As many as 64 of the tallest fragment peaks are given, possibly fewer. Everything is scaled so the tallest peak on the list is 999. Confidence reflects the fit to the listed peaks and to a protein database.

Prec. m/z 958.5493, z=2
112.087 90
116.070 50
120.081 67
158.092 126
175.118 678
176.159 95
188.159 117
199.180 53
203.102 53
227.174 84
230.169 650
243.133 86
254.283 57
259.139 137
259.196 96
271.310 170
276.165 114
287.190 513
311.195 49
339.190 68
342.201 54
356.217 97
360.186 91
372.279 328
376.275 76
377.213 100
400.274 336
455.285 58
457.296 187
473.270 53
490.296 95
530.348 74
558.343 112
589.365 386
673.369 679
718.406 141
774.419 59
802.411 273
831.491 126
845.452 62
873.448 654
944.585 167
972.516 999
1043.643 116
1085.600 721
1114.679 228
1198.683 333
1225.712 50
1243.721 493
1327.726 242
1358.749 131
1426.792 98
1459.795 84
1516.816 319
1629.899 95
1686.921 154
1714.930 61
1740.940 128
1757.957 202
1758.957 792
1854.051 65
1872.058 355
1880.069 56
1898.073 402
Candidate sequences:
1. [TMT6plex]-GLGTDEAVLIEVLTTR	0.99
Mods: a TMT 6/10/11-plex tag on the N-terminus
Formula: C81[13C]4H147N20[15N]O28
Theoretical neutral mass: 1915.0829 Da
Explained intensity: 77%
Bond coverage: 15 of 15
Source protein: Annexin (NEMVEDRAFT_v1g134949, A7SW86)
Protein positions: 112-127
Taxon: Nematostella vectensis
Order not shown by the fragments: none
What each peak is: [(972.516, "b8"), (1085.600, "b9"), (673.369, "b5"), (175.118, "y1"), (873.448, "b7"), (230.169, "intact tag"), (287.190, "b1"), (1243.721, "y11"), (589.365, "y5"), (400.274, "b2"), (1198.683, "b10"), (372.279, "a2"), (1516.816, "y14"), (802.411, "b6"), (1327.726, "b11"), (1114.679, "y10"), (457.296, "b3"), (718.406, "y6"), (259.139, "y2-17"), (1358.749, "y12"), (158.092, "y1-17"), (831.491, "y7"), (1043.643, "y9"), (276.165, "y2"), (558.343, "b4"), (377.213, "y3"), (1426.792, "b12"), (356.217, "internal LIE"), (259.196, "a1"), (1629.899, "y15"), (490.296, "y4"), (360.186, "y3-17"), (112.087, "imm. R-17"), (243.133, "internal IE"), (1459.795, "y13"), (227.174, "internal LI"), (530.348, "a4"), (845.452, "a7"), (774.419, "a6"), (455.285, "internal VLIE"), (342.201, "internal IEV"), (473.270, "y4-17"), (203.102, "internal TT"), (199.180, "internal LI-28"), (1225.712, "y11-18")]

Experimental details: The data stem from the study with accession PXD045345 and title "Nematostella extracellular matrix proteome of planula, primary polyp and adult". The analysed material came from Nematostella vectensis. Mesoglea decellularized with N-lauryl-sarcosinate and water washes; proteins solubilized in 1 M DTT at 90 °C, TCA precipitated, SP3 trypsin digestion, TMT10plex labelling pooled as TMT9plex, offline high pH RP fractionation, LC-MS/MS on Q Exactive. Conditions of this sample: material: decellularized mesoglea (extracellular matrix). Proteins were cut into peptides with trypsin. The data come from Q Exactive.